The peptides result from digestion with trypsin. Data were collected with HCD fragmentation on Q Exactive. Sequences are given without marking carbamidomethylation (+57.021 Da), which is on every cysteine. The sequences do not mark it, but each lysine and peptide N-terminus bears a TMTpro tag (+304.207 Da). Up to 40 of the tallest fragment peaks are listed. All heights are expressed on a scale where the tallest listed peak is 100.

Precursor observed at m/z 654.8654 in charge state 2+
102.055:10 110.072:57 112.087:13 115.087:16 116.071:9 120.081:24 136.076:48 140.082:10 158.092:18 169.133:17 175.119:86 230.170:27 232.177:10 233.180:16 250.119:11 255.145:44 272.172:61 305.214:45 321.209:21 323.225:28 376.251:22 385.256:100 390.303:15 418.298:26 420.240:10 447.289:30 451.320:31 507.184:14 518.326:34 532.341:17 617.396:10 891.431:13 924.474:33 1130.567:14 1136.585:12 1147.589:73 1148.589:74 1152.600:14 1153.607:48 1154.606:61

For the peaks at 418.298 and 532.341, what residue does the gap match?
Taking the difference yields 114.043, in agreement with asparagine (N), residue mass 114.043.

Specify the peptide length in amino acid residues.
A total of 9 residues.

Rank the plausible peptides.
1. INYGGDIPR: 99%

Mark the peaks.
385.26 = y3+ | 175.12 = y1+ | 272.17 = y2+ | 136.08 = imm. Y | 305.21 = whole tag | 255.15 = y2-NH3+ | 924.47 = b6+ | 418.30 = b1+ | 158.09 = y1-NH3+ | 532.34 = b2+ | 390.30 = a1+ | 112.09 = imm. R-NH3 | 891.43 = y8+

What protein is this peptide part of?
SEC14-like protein 2 (SEC14L2, O76054), residues 258 to 266.